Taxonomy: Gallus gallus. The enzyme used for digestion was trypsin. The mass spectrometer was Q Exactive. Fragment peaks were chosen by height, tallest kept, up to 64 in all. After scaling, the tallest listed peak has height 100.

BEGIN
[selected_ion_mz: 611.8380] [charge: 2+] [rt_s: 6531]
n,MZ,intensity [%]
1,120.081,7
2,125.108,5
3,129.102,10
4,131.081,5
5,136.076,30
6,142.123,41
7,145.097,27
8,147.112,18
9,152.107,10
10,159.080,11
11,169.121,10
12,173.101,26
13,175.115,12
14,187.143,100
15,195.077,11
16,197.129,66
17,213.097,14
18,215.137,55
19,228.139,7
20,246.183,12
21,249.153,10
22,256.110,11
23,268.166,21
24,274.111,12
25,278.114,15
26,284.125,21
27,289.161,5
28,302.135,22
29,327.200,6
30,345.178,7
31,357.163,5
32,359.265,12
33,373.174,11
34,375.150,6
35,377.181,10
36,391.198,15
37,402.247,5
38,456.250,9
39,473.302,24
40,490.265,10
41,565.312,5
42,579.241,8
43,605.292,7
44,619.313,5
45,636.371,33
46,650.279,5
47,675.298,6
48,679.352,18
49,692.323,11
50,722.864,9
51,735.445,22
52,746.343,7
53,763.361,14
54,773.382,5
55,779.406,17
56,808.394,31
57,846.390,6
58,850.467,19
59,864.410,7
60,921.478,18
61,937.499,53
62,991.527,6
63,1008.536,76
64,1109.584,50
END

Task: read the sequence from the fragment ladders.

The uncharged mass of the precursor at m/z 611.8380 (2+) is 1221.661 Da.

Reading the y ions from the C-terminus, with water plus a proton (19.018) as the start:
y1 147.112: +128.094 = K
y2 246.183: +99.071 = V
y3 359.265: +113.082 = L/I
y5 636.371: +277.106 = a gap that fits C(+45.99) + K, or N + Y (order open)
y6 735.445: +99.074 = V
y7 850.467: +115.022 = D
y8 937.499: +87.032 = S
y9 1008.536: +71.037 = A
y10 1109.584: +101.048 = T
Taking the last y ion from MH+ leaves 113.08 = L/I

b series, reading in from the N-terminus, initial value a proton (1.007):
b2 215.137: +214.130 = a gap that fits L/I + T (order open)
b(n) 864.410: +649.273 = unidentified residues
How far from the last b ion to MH+ minus water? 340.25 = unidentified residues

Combined: LTASDV[gap 277.106]LVK. These steps give only the mass of each gap. L = Leu or Ile.

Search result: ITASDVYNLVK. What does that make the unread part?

277.106: YN, 277.106 by calculation
Whole peptide: calculated 1221.661 Da, measured 1221.661.

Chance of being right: 99%
Fragment ions:
  129.102 y1-H2O
  136.076 immonium Y
  147.112 y1
  187.143 a2
  197.129 b2-H2O
  215.137 b2
  246.183 y2
  268.166 b3-H2O
  278.114 int(YN)
  284.125 int(SDV-H2O)
  302.135 int(SDV)
  327.200 int(NLV)
  359.265 y3
  373.174 int(ASDV)
  375.150 int(TASD)
  377.181 int(VYN)
  391.198 int(YNL)
  490.265 int(VYNL)
  636.371 y5
  735.445 y6
  850.467 y7
  864.410 b8
  937.499 y8
  1008.536 y9
  1109.584 y10